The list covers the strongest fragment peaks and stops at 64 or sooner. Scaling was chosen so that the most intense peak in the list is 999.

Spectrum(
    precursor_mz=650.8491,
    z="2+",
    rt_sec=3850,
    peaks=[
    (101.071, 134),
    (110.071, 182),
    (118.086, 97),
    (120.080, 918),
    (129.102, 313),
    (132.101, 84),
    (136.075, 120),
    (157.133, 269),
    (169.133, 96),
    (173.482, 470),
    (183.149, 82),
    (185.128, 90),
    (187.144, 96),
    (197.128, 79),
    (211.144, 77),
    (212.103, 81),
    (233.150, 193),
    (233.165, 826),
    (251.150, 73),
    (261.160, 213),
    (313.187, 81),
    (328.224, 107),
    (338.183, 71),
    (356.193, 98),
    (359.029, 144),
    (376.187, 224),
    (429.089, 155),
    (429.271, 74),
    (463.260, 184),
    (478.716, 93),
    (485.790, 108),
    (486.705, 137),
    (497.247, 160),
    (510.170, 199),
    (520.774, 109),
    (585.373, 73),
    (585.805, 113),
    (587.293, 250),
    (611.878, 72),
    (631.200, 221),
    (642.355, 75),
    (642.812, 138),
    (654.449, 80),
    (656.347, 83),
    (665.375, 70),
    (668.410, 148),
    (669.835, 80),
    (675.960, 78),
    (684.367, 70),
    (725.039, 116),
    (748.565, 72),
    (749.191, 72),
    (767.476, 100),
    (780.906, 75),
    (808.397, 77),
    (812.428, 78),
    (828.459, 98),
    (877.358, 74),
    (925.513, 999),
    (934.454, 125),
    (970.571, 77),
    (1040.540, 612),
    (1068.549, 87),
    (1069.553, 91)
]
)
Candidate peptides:
1. FIDPNERPVTL 0.99
Modifications: none; Monoisotopic mass: 1299.6823 Da; Mass error: +1.0 ppm; Explained intensity: 48%; Bonds covered: 7 of 10; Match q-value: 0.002; Source protein: YEATS domain-containing protein 4 (YEATS4, O95619); Location: 104-114; Species: Homo sapiens; Neutral mass: 1299.684 Da; Residues whose order the peaks leave open: F1-I2, N5-E6, P8-V9
Fragment matches:
* 120.080 = imm. F
* 132.101 = y1+
* 169.133 = internal-PV-CO
* 197.128 = internal-PV
* 212.103 = internal-PN
* 233.150 = y2+
* 233.165 = a2+
* 261.160 = b2+
* 376.187 = b3+
* 429.271 = y4+
* 463.260 = y8++
* 497.247 = internal-PNER
* 520.774 = y9++
* 585.373 = y5+
* 828.459 = y7+
* 925.513 = y8+
* 1040.540 = y9+
* 1068.549 = b9+
* 1069.553 = b9+ 13C

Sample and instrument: The sample analysed here came from Homo sapiens. Conditions of this sample: run type: fraction series; strain: SK-N-MC expressing HLA-A*02:01; material: cells; health: Ewing sarcoma; treatment: interferon gamma; dose: 100 IU/mL; time: 24 h; extract: HLA class I peptides (bb7.2 immunoprecipitation); fraction: 10. The peptides were analyzed without enzymatic digestion. Tandem mass spectra were obtained on Orbitrap Fusion by means of HCD fragmentation.